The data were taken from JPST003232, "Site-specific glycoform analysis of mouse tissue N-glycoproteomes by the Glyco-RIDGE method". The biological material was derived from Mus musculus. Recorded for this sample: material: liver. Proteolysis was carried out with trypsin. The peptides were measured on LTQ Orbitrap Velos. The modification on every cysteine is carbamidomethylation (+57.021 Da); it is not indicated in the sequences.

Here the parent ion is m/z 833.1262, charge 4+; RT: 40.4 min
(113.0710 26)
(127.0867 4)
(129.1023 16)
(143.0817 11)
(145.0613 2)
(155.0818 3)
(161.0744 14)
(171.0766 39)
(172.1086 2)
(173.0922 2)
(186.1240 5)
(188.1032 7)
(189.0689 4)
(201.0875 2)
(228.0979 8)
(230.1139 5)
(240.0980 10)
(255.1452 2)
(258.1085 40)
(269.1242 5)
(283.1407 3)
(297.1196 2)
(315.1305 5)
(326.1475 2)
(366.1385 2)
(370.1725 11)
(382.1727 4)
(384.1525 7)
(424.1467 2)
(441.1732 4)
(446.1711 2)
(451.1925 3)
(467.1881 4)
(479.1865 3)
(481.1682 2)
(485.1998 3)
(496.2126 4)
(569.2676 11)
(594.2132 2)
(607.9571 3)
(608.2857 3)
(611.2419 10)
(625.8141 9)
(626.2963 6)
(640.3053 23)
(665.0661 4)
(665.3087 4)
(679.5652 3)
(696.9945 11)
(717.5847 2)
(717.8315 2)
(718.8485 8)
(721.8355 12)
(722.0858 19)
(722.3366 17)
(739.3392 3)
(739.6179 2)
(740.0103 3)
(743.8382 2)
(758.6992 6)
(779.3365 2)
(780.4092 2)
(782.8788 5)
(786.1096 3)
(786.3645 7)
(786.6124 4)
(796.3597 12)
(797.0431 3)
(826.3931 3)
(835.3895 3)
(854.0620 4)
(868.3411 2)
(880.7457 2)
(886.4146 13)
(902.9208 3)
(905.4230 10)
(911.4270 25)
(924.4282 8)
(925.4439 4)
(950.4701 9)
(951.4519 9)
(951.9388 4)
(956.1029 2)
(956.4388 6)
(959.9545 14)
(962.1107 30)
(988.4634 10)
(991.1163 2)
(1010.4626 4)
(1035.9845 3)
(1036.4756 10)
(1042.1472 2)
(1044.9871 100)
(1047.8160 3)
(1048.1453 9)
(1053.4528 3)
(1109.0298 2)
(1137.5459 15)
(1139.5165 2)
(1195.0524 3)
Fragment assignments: 950.4701 (y10), 625.8141 (y13^2), 718.8485 (y15^2), 782.8788 (y16^2), 826.3931 (y17^2), 911.4270 (y19^2), 607.9571 (y19^3), 959.9545 (y20^2), 640.3053 (y20^3), 988.4634 (y21^2), 1044.9871 (y22^2), 696.9945 (y22^3), 1109.0298 (y23^2), 1137.5459 (y24^2), 758.6992 (y24^3), 1195.0524 (y25^2), 797.0431 (y25^3), 854.0620 (y27^3), 886.4146 (y28^3), 905.4230 (y29^3), 924.4282 (y30^3), 962.1107 (y31^3), 991.1163 (y32^3), 1047.8160 (y34^3), 786.1096 (y34^4), 189.0689 (b2), 446.1711 (b5), 255.1452 (y2-NH3), 902.9208 (y19-NH3^2), 1035.9845 (y22-H2O^2), 1036.4756 (y22-NH3^2), 161.0744 (a2), 127.0867 (internal-GP-CO), 143.0817 (internal-P[+15.9949]G-CO), 145.0613 (internal-GS), 155.0818 (internal-GP), 171.0766 (internal-P[+15.9949]G), 173.0922 (internal-SP[+15.9949]-CO), 186.1240 (internal-GK), 201.0875 (internal-SP[+15.9949]), 228.0979 (internal-P[+15.9949]GG), 240.0980 (internal-P[+15.9949]GS-H2O), 258.1085 (internal-P[+15.9949]GS), 269.1242 (internal-PGN), 297.1196 (internal-QGE-H2O), 315.1305 (internal-QGE), 326.1475 (internal-GPGN), 382.1727 (internal-P[+15.9949]GGPG), 384.1525 (internal-PGND), 441.1732 (internal-PGNDG), 485.1998 (internal-P[+15.9949]GSP[+15.9949]GG), 496.2126 (internal-P[+15.9949]GGPGN), 569.2676 (internal-PGNDGK), 608.2857 (y19^3 13C), 786.3645 (y34^4 13C), 786.6124 (y34^4 13C2), 1048.1453 (y34^3 13C)
Matches:
  GMP[+15.9949]GSP[+15.9949]GGPGNDGKP[+15.9949]GPP[+15.9949]GSQGESGRP[+15.9949]GPP[+15.9949]GPSGPR [55%]
  GMP[+15.9949]GSP[+15.9949]GGPGNDGKP[+15.9949]GPP[+15.9949]GSQGESGRP[+15.9949]GPPGP[+15.9949]SGPR [5%]
The fragments leave the site open.
Neutral mass: 3328.476 Da